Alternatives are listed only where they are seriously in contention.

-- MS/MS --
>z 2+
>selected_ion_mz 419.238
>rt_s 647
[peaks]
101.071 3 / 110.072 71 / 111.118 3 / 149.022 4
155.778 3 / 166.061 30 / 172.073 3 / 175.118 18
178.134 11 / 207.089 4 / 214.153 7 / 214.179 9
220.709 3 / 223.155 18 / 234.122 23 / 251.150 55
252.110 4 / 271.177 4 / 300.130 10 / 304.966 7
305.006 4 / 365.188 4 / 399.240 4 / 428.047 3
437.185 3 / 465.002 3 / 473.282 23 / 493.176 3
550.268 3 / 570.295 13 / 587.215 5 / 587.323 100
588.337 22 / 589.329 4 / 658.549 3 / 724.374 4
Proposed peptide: LHNGQIR
Confidence: confident, 99%
PTMs: none
Chemical formula: C35H60N14O10
Share of listed intensity explained: 69%
Cleavages seen: 5 of 6
Organism: Mycobacterium tuberculosis
What each peak is: imm(Q) 101.07 | imm(H) 110.07 | y1 175.12 | a2 223.16 | b2 251.15 | int(HN) 252.11 | y2-NH3 271.18 | int(NGQ) 300.13 | b3 365.19 | y3-NH3 399.24 | int(HNGQ) 437.19 | y4 473.28 | b5 550.27 | y5-NH3 570.30 | y5 587.32 | y6 724.37

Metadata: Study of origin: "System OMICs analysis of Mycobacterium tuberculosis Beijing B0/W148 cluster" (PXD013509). The sample analysed here came from Mycobacterium tuberculosis. Cells grown statically in Middlebrook 7H9 with OADC, bead-beating lysis, SDS/DTT, 1D SDS-PAGE, in-gel trypsin digestion (fractionated or total load), C18 cleanup; nano-LC C18 with Q Exactive HF, data-dependent top-25 HCD. The digest was prepared with trypsin.